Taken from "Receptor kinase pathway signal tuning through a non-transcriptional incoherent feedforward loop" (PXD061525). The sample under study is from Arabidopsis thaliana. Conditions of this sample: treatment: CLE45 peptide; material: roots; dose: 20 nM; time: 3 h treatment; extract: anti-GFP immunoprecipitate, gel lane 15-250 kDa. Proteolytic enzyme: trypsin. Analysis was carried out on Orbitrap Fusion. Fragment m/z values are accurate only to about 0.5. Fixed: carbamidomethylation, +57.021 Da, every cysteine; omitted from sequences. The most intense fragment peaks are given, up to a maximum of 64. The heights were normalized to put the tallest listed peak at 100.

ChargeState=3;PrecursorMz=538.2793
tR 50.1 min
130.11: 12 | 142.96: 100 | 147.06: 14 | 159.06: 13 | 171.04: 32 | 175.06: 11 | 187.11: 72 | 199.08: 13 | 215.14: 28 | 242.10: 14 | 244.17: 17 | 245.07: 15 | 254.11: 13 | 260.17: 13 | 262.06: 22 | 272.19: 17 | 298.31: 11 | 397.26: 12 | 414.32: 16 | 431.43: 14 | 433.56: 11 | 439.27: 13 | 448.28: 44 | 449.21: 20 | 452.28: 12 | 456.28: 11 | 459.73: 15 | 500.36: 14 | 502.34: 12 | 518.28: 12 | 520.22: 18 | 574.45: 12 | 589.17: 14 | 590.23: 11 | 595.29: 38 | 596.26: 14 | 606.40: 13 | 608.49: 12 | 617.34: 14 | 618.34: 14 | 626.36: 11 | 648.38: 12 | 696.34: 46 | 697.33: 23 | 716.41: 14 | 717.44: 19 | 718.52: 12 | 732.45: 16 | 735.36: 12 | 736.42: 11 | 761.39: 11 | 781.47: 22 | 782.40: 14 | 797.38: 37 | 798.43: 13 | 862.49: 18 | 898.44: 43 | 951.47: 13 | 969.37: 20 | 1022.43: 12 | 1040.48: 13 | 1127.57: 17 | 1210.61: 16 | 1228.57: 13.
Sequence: GITITSAATTTFWDK
P(correct): 99%
Modified residues: none
Elemental formula: C73H113N17O24
Error: +1.0 ppm
Share of listed intensity explained: 44%
Backbone bonds with an ion: 13 of 14
Order not shown by the fragments: G1-I2
Peak identities:
130.11: 12 (y1-NH3) | 142.96: 100 (n/a) | 147.06: 14 (y1) | 159.06: 13 (Imm-W) | 171.04: 32 (b2) | 175.06: 11 (n/a) | 187.11: 72 (n/a) | 199.08: 13 (n/a) | 215.14: 28 (n/a) | 242.10: 14 (n/a) | 244.17: 17 (a3 or y2-H2O) | 245.07: 15 (n/a) | 254.11: 13 (b3-H2O) | 260.17: 13 (n/a) | 262.06: 22 (y2) | 272.19: 17 (b3) | 298.31: 11 (y4^2+) | 397.26: 12 (n/a) | 414.32: 16 (n/a) | 431.43: 14 (n/a) | 433.56: 11 (n/a) | 439.27: 13 (n/a) | 448.28: 44 (y3) | 449.21: 20 (n/a) | 452.28: 12 (n/a) | 456.28: 11 (n/a) | 459.73: 15 (b10^2+) | 500.36: 14 (n/a) | 502.34: 12 (n/a) | 518.28: 12 (n/a) | 520.22: 18 (n/a) | 574.45: 12 (b12-H2O^2+) | 589.17: 14 (n/a) | 590.23: 11 (n/a) | 595.29: 38 (y4) | 596.26: 14 (y4 isotope) | 606.40: 13 (n/a) | 608.49: 12 (n/a) | 617.34: 14 (n/a) | 618.34: 14 (n/a) | 626.36: 11 (b7-H2O) | 648.38: 12 (n/a) | 696.34: 46 (y5) | 697.33: 23 (y5 isotope) | 716.41: 14 (n/a) | 717.44: 19 (n/a) | 718.52: 12 (n/a) | 732.45: 16 (n/a) | 735.36: 12 (n/a) | 736.42: 11 (n/a) | 761.39: 11 (n/a) | 781.47: 22 (n/a) | 782.40: 14 (n/a) | 797.38: 37 (y6) | 798.43: 13 (y6 isotope) | 862.49: 18 (n/a) | 898.44: 43 (y7) | 951.47: 13 (y8-H2O) | 969.37: 20 (y8) | 1022.43: 12 (n/a) | 1040.48: 13 (y9) | 1127.57: 17 (y10) | 1210.61: 16 (y11-H2O) | 1228.57: 13 (y11).